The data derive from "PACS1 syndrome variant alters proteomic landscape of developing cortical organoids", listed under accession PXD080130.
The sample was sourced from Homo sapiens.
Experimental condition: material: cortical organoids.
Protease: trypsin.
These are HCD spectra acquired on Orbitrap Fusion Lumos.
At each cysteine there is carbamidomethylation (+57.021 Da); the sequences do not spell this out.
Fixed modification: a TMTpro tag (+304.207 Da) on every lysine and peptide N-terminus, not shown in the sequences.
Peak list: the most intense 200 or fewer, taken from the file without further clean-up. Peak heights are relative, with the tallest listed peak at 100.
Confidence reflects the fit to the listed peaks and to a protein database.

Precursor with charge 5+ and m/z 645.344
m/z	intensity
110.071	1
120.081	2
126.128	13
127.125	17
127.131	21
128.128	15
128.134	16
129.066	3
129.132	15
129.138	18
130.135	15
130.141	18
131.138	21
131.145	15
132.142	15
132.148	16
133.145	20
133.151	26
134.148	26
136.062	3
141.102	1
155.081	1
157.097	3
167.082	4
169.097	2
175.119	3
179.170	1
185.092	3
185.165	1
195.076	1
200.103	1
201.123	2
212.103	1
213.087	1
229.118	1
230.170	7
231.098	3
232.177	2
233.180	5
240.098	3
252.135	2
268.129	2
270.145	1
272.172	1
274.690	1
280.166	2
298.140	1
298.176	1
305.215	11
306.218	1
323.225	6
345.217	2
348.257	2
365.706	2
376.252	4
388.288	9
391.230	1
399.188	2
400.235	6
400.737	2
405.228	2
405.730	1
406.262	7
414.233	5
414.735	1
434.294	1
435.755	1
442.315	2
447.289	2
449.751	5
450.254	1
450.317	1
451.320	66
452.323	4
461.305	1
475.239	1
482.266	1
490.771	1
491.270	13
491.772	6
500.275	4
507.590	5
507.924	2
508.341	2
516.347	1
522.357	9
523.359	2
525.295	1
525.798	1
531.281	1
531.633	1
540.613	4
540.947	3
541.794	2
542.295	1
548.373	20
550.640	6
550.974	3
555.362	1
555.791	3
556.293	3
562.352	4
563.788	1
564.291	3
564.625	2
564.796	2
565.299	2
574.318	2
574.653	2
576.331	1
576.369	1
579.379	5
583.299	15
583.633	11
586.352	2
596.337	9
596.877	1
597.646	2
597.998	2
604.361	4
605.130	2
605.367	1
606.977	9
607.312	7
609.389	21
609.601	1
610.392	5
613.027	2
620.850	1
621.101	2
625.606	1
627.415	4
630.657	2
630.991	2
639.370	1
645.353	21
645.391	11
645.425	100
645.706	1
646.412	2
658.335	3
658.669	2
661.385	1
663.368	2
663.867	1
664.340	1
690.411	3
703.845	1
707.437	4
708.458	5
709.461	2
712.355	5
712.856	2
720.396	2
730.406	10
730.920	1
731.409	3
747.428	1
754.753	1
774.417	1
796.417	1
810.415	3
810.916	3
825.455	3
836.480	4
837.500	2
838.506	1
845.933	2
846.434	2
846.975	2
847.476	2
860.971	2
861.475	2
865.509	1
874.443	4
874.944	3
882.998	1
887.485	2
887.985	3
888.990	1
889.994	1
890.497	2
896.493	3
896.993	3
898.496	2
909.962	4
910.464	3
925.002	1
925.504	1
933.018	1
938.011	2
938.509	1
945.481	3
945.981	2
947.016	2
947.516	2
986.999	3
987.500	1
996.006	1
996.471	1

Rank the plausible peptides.
RNS[+79.9663]VERPAEPVAGAATPSLVEQQK
Estimated confidence: 0.90

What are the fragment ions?
y1 = 451.320; tag reporter = 134.148; tag reporter = 133.151; tag reporter = 131.138; tag reporter = 127.131; precursor^5 = 645.353; tag reporter = 133.145; tag reporter = 129.138; tag reporter = 130.141; tag reporter = 127.125; tag reporter = 132.148; tag reporter = 128.134; b13^3 = 583.299; tag reporter = 130.135; tag reporter = 128.128; tag reporter = 132.142; tag reporter = 129.132; tag reporter = 131.145; tag reporter = 126.128; b13^3 isotope = 583.633; intact tag = 305.215; b14^3 = 606.977; b14^3 isotope = 607.312; y2 = 579.379; b10^3 = 507.590; b9^2 = 712.355; b11^3 = 540.613; b13^2 = 874.443; b14^2 = 909.962; y2-NH3 = 562.352; y1 isotope = 452.323; y4 = 836.480; y3 = 707.437; b11^3 isotope = 540.947; b15^2 = 945.481; b16-H2O^2 = 986.999; b12^3 = 564.291; b13^2 isotope = 874.944; b15-H3PO4^2 isotope = 896.993; b14^2 isotope = 910.464; b11^2 isotope = 810.916; y3-NH3 = 690.411; b11^2 = 810.415; b13-H3PO4^2 = 825.455; b15-H3PO4^2 = 896.493; b15^3 isotope = 630.991; b14-H3PO4^2 isotope = 861.475; b10^3 isotope = 507.924; int. ATP-H2O = 252.135; b12^3 isotope = 564.625; b12^2 = 845.933; b14-H3PO4^2 = 860.971; b15^2 isotope = 945.981; b12^2 isotope = 846.434; b9^2 isotope = 712.856; b16-H3PO4^2 = 947.016; b16-H3PO4^2 isotope = 947.516; int. PAEPVA = 565.299; int. PSL-H2O = 280.166; b9-H3PO4^2 = 663.368; b15^3 = 630.657; b16-H2O^2 isotope = 987.500; y1-NH3 = 434.294; intact tag isotope = 306.218; int. PAE = 298.140; b16^3 = 664.340; b9^3 = 475.239; int. ATP = 270.145; b6^2 = 563.788; int. PSL = 298.176; int. AGA = 200.103; b16^2 = 996.006; b9-H3PO4^2 isotope = 663.867; b20^3 = 796.417; b9-NH3^2 = 703.845

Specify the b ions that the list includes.
b6, b9, b10, b11, b12, b13, b14, b15, b16 and b20.